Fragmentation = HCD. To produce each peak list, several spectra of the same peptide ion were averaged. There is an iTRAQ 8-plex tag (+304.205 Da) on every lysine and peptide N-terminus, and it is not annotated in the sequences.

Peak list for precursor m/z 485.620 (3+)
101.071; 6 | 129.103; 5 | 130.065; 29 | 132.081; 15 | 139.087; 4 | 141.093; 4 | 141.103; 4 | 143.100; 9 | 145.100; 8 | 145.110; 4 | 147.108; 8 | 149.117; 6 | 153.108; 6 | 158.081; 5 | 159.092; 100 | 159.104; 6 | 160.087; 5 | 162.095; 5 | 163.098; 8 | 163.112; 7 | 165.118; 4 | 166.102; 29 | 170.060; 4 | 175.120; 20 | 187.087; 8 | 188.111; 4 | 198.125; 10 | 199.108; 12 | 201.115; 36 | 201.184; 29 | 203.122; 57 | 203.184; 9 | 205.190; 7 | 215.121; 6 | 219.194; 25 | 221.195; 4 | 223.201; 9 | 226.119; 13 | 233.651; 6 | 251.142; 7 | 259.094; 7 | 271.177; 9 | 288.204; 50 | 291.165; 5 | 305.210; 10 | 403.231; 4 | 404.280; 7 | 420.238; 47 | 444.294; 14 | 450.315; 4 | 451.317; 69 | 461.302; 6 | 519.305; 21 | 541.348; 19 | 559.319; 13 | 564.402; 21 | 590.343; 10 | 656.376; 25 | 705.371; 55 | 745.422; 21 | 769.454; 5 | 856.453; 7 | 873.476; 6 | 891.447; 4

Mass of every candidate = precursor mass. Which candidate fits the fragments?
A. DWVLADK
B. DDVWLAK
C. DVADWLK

Answer C: DVADWLK. Counting the matched b and y ions gives 3 for A, 2 for B and 7 for C.

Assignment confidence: 0.99
Fragment matches:
  159.092 immonium W
  305.210 intact tag
  420.238 b1+
  451.317 y1+
  519.305 b2+
  564.402 y2+
  590.343 b3+
  705.371 b4+
  891.447 b5+